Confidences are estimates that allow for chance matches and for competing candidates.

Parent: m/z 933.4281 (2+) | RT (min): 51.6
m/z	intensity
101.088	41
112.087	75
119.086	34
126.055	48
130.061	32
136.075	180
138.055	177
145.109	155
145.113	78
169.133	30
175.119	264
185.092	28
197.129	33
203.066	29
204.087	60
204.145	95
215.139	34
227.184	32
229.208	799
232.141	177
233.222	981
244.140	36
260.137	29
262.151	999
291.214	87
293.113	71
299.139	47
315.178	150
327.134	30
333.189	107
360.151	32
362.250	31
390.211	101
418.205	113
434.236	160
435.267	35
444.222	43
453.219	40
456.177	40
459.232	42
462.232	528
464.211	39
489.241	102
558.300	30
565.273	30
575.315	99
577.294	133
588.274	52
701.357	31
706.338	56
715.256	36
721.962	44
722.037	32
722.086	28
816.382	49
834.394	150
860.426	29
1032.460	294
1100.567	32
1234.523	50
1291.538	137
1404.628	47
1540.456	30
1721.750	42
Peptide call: [iTRAQ4plex]-STELGSDYYELSDSR
Estimated confidence: confident
Next best: n/a
PTMs: an iTRAQ 4-plex tag on the N-terminus
Calculated mass: 1864.8449 Da
Error: -1.7 ppm
Share of listed intensity explained: 56%
Backbone bonds with an ion: 11 of 14
Protein: Microtubule-associated protein 2 (Map2, P20357)
Protein positions: 583-597
Species: Mus musculus
Order taken from the database: S6-D7, S12-D13
Identified fragments:
- 112.087: immonium R-NH3
- 136.075: immonium Y
- 145.109: cleaved tag
- 175.119: y1+
- 203.066: int(SD)
- 204.145: a1+
- 232.141: b1+
- 244.140: y2-H2O+
- 262.151: y2+
- 293.113: int(YE)
- 299.139: int(YY-CO)
- 315.178: b2-H2O+
- 327.134: int(YY)
- 333.189: b2+
- 360.151: y3-NH3+
- 434.236: a3+
- 444.222: b3-H2O+
- 456.177: int(YYE)
- 462.232: b3+
- 464.211: y4+
- 575.315: b4+
- 577.294: y5+
- 701.357: b6-H2O+
- 706.338: y6+
- 816.382: b7-H2O+
- 834.394: b7+
- 1032.460: y8+
- 1234.523: y10+
- 1291.538: y11+
- 1404.628: y12+

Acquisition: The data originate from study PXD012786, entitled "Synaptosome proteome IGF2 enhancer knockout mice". The sample is from Mus musculus. Sample details: strain: 129S1 background; material: striatal synaptosomes; itraq channels: wild type and Igf2 enhancer knockout striatum pools. Enzyme: trypsin. Acquisition instrument: Q Exactive.